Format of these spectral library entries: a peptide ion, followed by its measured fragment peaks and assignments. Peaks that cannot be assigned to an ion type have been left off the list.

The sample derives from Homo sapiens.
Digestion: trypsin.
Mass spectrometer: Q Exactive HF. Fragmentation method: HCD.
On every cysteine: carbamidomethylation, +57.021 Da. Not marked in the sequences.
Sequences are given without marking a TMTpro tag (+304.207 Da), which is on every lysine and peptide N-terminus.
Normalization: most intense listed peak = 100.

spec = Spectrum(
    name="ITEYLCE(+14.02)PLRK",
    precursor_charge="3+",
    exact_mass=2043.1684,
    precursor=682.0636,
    peakList=[
    (136.08, 18, "Y immonium"),
    (390.30, 53, "a1"),
    (418.30, 100, "b1"),
    (451.32, 77, "y1"),
    (648.39, 31, "b3"),
    (800.52, 25, "y4-NH3"),
    (811.45, 39, "b4"),
    (813.93, 21, "y10(2+)"),
    (817.54, 22, "y4"),
    (924.52, 21, "b5"),
    (960.60, 13, "y5"),
    (1120.62, 22, "y6"),
    (1233.71, 16, "y7"),
    (1396.76, 18, "y8"),
    (1626.83, 29, "y10")
]
)
Confidence: very likely, 90%